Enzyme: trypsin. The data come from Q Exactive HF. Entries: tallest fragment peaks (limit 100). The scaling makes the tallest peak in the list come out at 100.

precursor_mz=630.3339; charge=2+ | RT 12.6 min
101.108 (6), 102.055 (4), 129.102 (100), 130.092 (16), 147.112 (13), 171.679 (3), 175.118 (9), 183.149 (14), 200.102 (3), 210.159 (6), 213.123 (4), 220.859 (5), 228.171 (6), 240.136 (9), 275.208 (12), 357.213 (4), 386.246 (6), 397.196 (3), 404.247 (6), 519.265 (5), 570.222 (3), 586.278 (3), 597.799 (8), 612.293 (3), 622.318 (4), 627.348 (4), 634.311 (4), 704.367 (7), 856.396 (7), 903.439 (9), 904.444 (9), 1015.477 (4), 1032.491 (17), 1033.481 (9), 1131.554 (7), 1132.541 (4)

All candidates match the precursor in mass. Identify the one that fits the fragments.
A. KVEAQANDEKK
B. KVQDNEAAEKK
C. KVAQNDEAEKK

(A)
Ion matches (b and y): 10 for A, 7 for B and 6 for C.

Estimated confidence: 0.99
Identified fragments:
- 101.108: a(1)
- 102.055: imm. E
- 129.102: y(1)-H2O
- 147.112: y(1)
- 210.159: b(2)-H2O
- 228.171: b(2)
- 275.208: y(2)
- 357.213: b(3)
- 386.246: y(3)-H2O
- 404.247: y(3)
- 627.348: b(6)
- 704.367: y(6)
- 903.439: y(8)
- 904.444: y(8) 13C
- 1015.477: y(9)-NH3
- 1032.491: y(9)
- 1131.554: y(10)